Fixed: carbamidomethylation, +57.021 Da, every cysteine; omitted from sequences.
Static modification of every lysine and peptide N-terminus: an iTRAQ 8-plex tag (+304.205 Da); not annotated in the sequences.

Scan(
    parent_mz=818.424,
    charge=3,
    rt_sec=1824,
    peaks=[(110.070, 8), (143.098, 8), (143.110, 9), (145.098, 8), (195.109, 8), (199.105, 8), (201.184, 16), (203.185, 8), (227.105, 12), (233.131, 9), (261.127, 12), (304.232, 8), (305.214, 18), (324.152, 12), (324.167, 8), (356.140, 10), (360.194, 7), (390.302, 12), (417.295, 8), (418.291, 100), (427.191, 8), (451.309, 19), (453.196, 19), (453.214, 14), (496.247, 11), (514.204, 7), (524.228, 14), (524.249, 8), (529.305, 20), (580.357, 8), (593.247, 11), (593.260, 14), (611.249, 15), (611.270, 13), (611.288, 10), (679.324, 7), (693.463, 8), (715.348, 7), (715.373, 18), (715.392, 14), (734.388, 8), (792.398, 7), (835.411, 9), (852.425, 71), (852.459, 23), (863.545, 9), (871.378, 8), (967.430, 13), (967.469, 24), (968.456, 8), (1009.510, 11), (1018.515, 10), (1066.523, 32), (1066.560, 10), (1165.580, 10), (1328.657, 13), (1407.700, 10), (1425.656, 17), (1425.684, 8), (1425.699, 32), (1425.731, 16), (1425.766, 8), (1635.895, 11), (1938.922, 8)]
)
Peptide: LPPEEASPYVVDHGESGPLR
How sure: 0.99
Other contenders: none
Chemical formula: C102[13C]7H169N28[15N]O35
Cleavages seen: 11 of 19
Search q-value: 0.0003
From protein: SEC24 homolog C, COPII coat complex component (SEC24C, A0ABI7ZV11)
Taxon: Felis catus
Peaks accounted for: 529.31 = y5, 715.37 = y7, 852.43 = y8, 967.47 = y9, 1066.52 = y10, 1165.58 = y11, 1328.66 = y12, 1425.70 = y13, 792.40 = y15 2+, 1938.92 = y18, 679.32 = y19 3+, 418.29 = b1, 835.41 = y8-NH3, 1407.70 = y13-H2O, 390.30 = a1, 324.15 = int. PPE, 453.20 = int. PPEE, 110.07 = imm. H

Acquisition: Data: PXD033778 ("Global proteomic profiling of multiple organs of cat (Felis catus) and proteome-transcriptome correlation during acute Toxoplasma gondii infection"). The sample was sourced from Felis catus. Conditions of this sample: time: 7 days post-infection. The protein sample was treated with trypsin for digestion. The spectra were recorded on TripleTOF 5600.